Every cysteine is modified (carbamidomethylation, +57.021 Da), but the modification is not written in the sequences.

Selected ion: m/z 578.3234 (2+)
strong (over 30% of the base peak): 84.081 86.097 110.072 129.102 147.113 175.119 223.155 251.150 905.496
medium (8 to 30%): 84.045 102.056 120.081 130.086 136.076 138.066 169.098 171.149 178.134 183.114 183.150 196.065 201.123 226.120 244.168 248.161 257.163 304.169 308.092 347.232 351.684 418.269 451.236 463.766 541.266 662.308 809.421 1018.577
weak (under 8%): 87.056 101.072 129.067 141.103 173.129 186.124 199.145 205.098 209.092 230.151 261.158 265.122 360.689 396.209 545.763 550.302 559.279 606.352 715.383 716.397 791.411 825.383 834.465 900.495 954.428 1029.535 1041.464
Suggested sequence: HIAEVSTAVTK, 99%
Modifications: none; Formula: C50H86N14O17; Theoretical neutral mass: 1154.6295 Da; Error: +2.3 ppm; Explained intensity: 66%; From protein: Syntaxin-binding protein 1 (stxbp1b, A2BGE0); Position in protein: 295-305; Taxon: Danio rerio; Neutral mass: 1154.632 Da
Assigned peaks: {"84.045": "Imm-E-H2O", "84.081": "Imm-K-NH3", "86.097": "Imm-L/I", "102.056": "Imm-E", "110.072": "Imm-H", "129.102": "y1-H2O", "130.086": "y1-NH3", "147.113": "y1", "173.129": "internal VT-CO", "183.114": "internal VT-H2O", "201.123": "internal VT", "223.155": "a2", "230.151": "y2-H2O", "248.161": "y2", "251.150": "b2", "347.232": "y3", "360.689": "b7-H2O(2+)", "396.209": "b8-H2O(2+)", "418.269": "y4", "451.236": "b4", "550.302": "b5", "606.352": "y6", "791.411": "b8-H2O", "809.421": "b8", "834.465": "y8", "905.496": "y9", "1018.577": "y10"}

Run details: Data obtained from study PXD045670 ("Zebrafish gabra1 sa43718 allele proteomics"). Sample origin: Danio rerio. Conditions of this sample: material: whole brain homogenate. Digestion of the proteins employed trypsin. Instrument: Q Exactive.